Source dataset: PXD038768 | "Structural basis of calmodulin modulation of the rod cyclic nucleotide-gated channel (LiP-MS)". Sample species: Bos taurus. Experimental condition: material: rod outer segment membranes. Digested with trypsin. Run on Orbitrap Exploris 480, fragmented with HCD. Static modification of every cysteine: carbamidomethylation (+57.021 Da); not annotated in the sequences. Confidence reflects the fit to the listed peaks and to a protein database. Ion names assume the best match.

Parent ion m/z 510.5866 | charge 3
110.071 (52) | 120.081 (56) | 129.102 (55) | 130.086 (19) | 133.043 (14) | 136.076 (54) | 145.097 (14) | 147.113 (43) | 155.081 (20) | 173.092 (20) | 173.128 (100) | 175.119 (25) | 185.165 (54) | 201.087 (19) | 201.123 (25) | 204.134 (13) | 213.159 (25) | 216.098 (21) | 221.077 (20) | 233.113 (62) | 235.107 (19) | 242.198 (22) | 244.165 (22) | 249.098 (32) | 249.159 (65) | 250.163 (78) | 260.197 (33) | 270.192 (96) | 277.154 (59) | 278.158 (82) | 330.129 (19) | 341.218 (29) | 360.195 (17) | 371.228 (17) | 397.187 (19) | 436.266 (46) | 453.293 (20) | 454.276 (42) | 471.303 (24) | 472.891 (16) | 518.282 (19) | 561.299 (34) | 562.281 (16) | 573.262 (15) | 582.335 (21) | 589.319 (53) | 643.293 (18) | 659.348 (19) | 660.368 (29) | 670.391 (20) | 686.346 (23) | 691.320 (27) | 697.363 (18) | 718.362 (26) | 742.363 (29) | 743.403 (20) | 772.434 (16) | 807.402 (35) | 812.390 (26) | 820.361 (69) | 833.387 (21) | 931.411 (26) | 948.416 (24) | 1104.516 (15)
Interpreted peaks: 129.102 (y1-18), 130.086 (y1-17), 147.113 (y1), 175.119 (b3-18^2), 242.198 (a2), 260.197 (y2), 270.192 (b2), 330.129 (EAE internal), 371.228 (y3-18), 436.266 (b4-18), 454.276 (b4), 518.282 (y4), 582.335 (b5), 589.319 (y5), 697.363 (b6), 718.362 (y6), 812.390 (b7), 833.387 (y7), 948.416 (y8)
Assignment: RLPSQDDEAEELK
Confidence: almost certain
PTMs: none; Elemental formula: C63H104N18O26; Calculated mass: 1528.7369 Da; Error: +0.7 ppm; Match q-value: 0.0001; Stretches of unproven order: R1-L2, P3-S4